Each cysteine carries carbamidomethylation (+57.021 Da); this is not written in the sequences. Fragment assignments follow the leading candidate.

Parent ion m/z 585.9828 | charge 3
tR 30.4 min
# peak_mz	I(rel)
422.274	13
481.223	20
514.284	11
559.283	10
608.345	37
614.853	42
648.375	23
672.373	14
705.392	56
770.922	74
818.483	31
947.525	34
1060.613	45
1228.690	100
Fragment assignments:
* 422.27 = y3
* 648.38 = y5
* 705.39 = y6
* 818.48 = y7
* 947.53 = y8
* 1060.61 = y9
* 1228.69 = y11
* 614.85 = y11²⁺
* 770.92 = y14²⁺
* 514.28 = y14³⁺
Hits:
1. TNPTNPAIELGPEFKK (prob. 99%)
Formula: C79H126N20O25
Mass error: +3.6 ppm
Intensity explained: 84%
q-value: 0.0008
Precursor neutral mass: 1754.927 Da

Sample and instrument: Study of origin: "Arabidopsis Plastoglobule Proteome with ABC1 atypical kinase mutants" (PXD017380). Material from Arabidopsis thaliana was analysed. Experimental condition: strain: Col-0; time: 2.5 weeks growth; medium: soil, 16 hour photoperiod. Protease for the digest: trypsin. MS/MS acquired on Q Exactive.